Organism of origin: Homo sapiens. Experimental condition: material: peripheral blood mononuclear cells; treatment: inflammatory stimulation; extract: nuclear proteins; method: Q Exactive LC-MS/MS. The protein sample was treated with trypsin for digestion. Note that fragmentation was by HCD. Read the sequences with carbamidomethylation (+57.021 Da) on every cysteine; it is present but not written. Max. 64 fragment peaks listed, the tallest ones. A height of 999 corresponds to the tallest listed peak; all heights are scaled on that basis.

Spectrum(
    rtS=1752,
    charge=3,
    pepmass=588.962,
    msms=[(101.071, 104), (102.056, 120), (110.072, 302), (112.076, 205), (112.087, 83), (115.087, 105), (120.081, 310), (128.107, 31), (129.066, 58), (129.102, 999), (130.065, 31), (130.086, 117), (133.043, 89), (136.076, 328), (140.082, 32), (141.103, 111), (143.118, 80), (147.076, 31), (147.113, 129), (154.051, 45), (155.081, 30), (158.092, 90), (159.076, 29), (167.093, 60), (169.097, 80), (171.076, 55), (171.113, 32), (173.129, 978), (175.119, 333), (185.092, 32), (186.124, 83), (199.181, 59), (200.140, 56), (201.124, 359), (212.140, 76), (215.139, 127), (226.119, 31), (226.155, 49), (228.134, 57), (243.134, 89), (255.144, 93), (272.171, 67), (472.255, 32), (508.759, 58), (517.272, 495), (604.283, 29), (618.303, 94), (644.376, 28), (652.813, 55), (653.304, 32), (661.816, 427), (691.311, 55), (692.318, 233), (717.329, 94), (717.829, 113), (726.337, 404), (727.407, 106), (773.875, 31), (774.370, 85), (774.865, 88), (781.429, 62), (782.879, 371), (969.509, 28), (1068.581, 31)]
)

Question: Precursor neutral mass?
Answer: 1763.864 Da, found by subtracting 1.00728 from the m/z and multiplying the difference by 3.

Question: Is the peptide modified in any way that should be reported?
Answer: Negative.

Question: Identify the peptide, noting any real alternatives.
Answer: SLLESSDGKRPCYPR
Confidence in the match: near certain

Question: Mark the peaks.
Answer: y1 at 175.119, y2 at 272.171, y5 at 692.318, y8++ at 517.272, y10++ at 618.303, y11++ at 661.816, y12++ at 726.337, y13++ at 782.879, b2 at 201.124, y1-NH3 at 158.092, y2-NH3 at 255.144, y8-NH3++ at 508.759, y11-H2O++ at 652.813, y11-NH3++ at 653.304, y12-H2O++ at 717.329, y12-NH3++ at 717.829, y13-H2O++ at 773.875, y13-NH3++ at 774.370, a2 at 173.129, internal GK at 186.124, internal LE-CO at 215.139, internal LE at 243.134, Imm-E at 102.056, Imm-R-NH3 at 112.087, Imm-C(cam) at 133.043, Imm-Y at 136.076, y13-NH3++ isotope at 774.865

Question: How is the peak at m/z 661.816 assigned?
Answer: The ion observed at m/z 661.816 is y11++. It represents the last 11 residues (SSDGKRPCYPR), charge 2+.

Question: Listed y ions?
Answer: y1, y2, y5, y8, y10, y11, y12 and y13.